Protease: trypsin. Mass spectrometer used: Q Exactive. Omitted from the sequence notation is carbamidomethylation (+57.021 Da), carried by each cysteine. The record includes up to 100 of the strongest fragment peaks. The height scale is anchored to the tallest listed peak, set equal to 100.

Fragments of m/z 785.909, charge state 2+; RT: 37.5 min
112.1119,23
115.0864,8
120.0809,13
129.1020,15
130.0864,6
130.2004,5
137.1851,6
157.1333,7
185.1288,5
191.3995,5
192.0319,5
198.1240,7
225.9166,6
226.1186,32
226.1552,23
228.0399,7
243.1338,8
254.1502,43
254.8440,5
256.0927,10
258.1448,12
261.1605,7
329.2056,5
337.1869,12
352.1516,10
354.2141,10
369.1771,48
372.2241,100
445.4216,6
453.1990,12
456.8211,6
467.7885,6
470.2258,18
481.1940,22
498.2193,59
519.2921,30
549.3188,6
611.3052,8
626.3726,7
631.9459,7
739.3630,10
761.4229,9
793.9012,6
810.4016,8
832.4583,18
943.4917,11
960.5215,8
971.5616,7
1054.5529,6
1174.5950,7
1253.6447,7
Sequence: (+26.02)-INDEIQALEFPQK (90%)
Modified residues: an acetaldehyde adduct on the N-terminus; Share of listed intensity explained: 77%; Neutral mass: 1569.803 Da; Order not shown by the fragments: I1-N2, L8-E9, P11-K13
Peak annotations: 372.2241 (y3); 519.2921 (y4); 761.4229 (y6); 832.4583 (y7); 960.5215 (y8); 254.1502 (b2); 369.1771 (b3); 498.2193 (b4); 611.3052 (b5); 739.3630 (b6); 810.4016 (b7); 129.1020 (y1-H2O); 130.0864 (y1-NH3); 258.1448 (y2-NH3); 354.2141 (y3-H2O); 943.4917 (y8-NH3); 352.1516 (b3-NH3); 481.1940 (b4-NH3); 112.1119 (a1); 226.1552 (a2); 470.2258 (a4); 157.1333 (internal AL-CO); 185.1288 (internal AL); 198.1240 (internal PQ-CO); 226.1186 (internal PQ); 243.1338 (internal EI); 120.0809 (immonium F)